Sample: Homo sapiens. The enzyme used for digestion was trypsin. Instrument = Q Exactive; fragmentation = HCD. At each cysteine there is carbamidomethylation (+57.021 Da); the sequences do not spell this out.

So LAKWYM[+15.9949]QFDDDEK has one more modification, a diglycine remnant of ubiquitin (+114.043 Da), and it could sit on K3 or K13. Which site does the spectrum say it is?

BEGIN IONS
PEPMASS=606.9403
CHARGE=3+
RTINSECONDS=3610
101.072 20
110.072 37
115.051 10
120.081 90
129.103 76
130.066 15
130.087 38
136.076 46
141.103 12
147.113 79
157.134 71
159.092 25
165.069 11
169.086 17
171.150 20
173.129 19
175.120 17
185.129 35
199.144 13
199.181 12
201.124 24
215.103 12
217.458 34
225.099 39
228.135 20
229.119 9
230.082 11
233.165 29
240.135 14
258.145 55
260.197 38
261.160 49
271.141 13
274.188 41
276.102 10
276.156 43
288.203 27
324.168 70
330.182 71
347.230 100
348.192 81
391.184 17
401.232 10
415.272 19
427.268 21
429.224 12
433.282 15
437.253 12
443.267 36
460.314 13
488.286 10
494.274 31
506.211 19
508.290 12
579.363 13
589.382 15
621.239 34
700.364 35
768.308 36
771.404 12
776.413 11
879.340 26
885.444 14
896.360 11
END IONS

The modification sits at K3, so the peptide is LAK[+114.0429]WYM[+15.9949]QFDDDEK. Ion evidence (y1 at 147.113, y2 at 276.156 and y6 at 768.308) fits K3, not K13.

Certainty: 0.99
Peak identities:
101.072	Q immonium
120.081	F immonium
129.103	y1-H2O
130.087	y1-NH3
136.076	Y immonium
147.113	y1
157.134	a2
159.092	W immonium
185.129	b2
258.145	y2-H2O
276.156	y2
391.184	y3
427.268	b3
506.211	y4
621.239	y5
768.308	y6
776.413	b5
879.340	y7-NH3
896.360	y7